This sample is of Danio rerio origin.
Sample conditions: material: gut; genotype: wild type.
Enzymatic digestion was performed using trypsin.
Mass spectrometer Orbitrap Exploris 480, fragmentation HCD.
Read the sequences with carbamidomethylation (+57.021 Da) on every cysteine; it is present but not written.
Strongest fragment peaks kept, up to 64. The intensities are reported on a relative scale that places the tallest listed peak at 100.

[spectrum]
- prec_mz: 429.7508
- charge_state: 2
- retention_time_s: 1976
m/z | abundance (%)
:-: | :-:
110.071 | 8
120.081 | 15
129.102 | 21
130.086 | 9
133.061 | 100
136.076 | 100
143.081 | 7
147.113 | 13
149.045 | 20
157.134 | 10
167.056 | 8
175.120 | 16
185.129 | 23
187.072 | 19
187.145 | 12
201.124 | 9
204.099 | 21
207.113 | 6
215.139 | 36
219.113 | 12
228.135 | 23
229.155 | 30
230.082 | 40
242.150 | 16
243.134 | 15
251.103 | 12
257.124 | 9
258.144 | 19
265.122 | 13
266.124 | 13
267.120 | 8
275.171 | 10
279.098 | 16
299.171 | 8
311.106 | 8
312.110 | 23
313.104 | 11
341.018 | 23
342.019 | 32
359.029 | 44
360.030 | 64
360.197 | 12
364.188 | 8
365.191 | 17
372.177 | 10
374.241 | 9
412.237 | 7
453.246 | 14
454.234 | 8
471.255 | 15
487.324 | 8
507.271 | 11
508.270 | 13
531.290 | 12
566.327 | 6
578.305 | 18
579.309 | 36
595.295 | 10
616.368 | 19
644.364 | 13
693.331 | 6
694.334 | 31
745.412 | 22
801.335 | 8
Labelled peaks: 129.102 -> y1-H2O; 130.086 -> y1-NH3; 147.113 -> y1; 215.139 -> a2; 243.134 -> b2; 258.144 -> y2-NH3; 275.171 -> y2; 372.177 -> b3; 374.241 -> y3; 487.324 -> y4; 616.368 -> y5; 745.412 -> y6
Possible peptides:
  LEELVQK	90%
Mods: none
Calculated mass: 857.4858 Da
Error: +1.4 ppm
Intensity explained: 16%
Cleavages seen: 6 of 6
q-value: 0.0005
Measured neutral mass: 857.487 Da
Specificity: one end was not made by the enzyme
Order taken from the database: none